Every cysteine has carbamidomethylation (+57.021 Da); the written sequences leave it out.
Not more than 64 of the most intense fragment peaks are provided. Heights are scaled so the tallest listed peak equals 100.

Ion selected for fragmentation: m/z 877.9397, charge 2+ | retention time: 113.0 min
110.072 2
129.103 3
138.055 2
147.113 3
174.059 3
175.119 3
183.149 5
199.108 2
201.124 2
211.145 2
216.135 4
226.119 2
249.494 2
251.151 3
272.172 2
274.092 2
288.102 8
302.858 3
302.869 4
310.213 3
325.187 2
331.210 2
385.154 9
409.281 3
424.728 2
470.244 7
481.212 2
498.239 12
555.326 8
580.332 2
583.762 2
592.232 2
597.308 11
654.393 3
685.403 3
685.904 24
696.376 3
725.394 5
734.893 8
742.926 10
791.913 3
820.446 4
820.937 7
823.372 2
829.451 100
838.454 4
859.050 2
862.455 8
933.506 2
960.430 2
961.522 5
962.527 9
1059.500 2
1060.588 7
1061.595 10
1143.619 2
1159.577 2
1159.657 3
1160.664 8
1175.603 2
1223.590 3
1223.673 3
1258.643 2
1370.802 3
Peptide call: [+42.0106]-MNPIVVVHGGGAGPIS[+79.9663]K [99%]
Molecular formula: C74H124N21O24PS
Error: +3.5 ppm
Share of listed intensity explained: 34%
Protein match: Isoaspartyl peptidase/L-asparaginase (ASRGL1, Q7L266)
Protein positions: 1-17
Protein's organism: Homo sapiens
Neutral mass: 1753.865 Da
Residues the ladder does not order: G9-S16
Assigned peaks: y1+ = 147.11, y9+ = 823.37, y10+ = 960.43, y11+ = 1059.50, b1+ = 174.06, b2+ = 288.10, b3+ = 385.15, b4+ = 498.24, b5+ = 597.31, b6+ = 696.38, y1-H2O+ = 129.10, y2-H3PO4+ = 216.14, y9-H3PO4+ = 725.39, y10-H3PO4+ = 862.46, y11-H3PO4+ = 961.52, y12-H3PO4+ = 1060.59, y13-H3PO4+ = 1159.66, y13-H3PO4++ = 580.33, y15-H3PO4++ = 685.40, b4-NH3+ = 481.21, a4+ = 470.24, int(AGP) = 226.12, int(PIV) = 310.21, int(NPI) = 325.19, int(PIVV) = 409.28, Imm-H = 110.07, y12-H3PO4+ M+1 = 1061.60

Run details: The specimen is from Homo sapiens. Enzymatic digestion was performed using trypsin. Tandem mass spectra were obtained on Q Exactive HF by means of HCD fragmentation.